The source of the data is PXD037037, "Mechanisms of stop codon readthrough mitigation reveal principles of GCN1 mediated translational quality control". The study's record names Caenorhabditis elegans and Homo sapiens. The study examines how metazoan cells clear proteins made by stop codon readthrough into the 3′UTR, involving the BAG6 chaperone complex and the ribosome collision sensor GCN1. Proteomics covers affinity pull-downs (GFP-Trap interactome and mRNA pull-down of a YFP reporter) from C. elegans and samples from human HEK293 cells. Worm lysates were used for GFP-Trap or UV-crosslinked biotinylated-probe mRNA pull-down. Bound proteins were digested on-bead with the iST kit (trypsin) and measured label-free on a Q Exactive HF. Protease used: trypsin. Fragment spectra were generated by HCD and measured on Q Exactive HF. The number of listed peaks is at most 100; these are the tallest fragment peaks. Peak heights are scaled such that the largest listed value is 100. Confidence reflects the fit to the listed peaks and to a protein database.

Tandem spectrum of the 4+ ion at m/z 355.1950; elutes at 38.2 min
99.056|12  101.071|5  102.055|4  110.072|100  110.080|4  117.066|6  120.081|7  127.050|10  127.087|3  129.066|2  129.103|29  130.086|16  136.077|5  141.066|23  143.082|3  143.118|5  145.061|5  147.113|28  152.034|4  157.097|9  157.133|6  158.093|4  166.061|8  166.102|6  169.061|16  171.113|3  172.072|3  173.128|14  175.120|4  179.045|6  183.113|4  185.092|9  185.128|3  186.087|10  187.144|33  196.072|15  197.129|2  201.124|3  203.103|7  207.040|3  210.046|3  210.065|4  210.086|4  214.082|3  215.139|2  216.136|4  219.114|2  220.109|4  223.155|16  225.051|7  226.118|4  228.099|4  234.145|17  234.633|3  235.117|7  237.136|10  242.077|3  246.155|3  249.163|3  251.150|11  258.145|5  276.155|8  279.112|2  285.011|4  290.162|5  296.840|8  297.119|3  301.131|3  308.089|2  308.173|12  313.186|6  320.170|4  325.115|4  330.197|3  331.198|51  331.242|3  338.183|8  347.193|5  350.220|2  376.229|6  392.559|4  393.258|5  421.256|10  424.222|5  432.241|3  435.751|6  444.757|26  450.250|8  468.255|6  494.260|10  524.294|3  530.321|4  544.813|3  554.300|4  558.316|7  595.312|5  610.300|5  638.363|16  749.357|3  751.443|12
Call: ANGSTVHIGIHPSK
Posterior probability: 99%
Other possibilities: -
Modified residues: none; Elemental formula: C61H100N20O19; From protein: Large ribosomal subunit protein uL24 (rpl-26, Q19869); Protein positions: 89-102; Taxon: Caenorhabditis elegans; Observed mass: 1416.751 Da; Order taken from the database: A1-N2, T5-V6, G9-I10
What each peak is: Imm-H at 110.072, internal-GS-CO at 117.066, internal-GS-H2O at 127.050, y1-H2O at 129.103, y1-NH3 at 130.086, internal-IG-CO at 143.118, internal-GS at 145.061, y1 at 147.113, y3-H2O++ at 157.097, a2 at 158.093, y3++ at 166.102, b2-NH3 at 169.061, internal-IG at 171.113, internal-NG at 172.072, internal-TV-CO at 173.128, internal-TV-H2O at 183.113, internal-PS at 185.092, b2 at 186.087, internal-TV at 201.124, y2-H2O at 216.136, y4-NH3++ at 226.118, y2 at 234.145, y4++ at 234.633, internal-VH at 237.136, y7+++ at 251.150, y8+++ at 296.840, internal-HIG at 308.173, y3-H2O at 313.186, internal-TVH-H2O at 320.170, y3 at 331.198, internal-TVH at 338.183, internal-VHI at 350.220, y7++ at 376.229, y11+++ at 392.559, internal-HIGI at 421.256, y8-H2O++ at 435.751, y8++ at 444.757, y4-H2O at 450.250, y4 at 468.255, y10++ at 544.813, y6 at 638.363, y7 at 751.443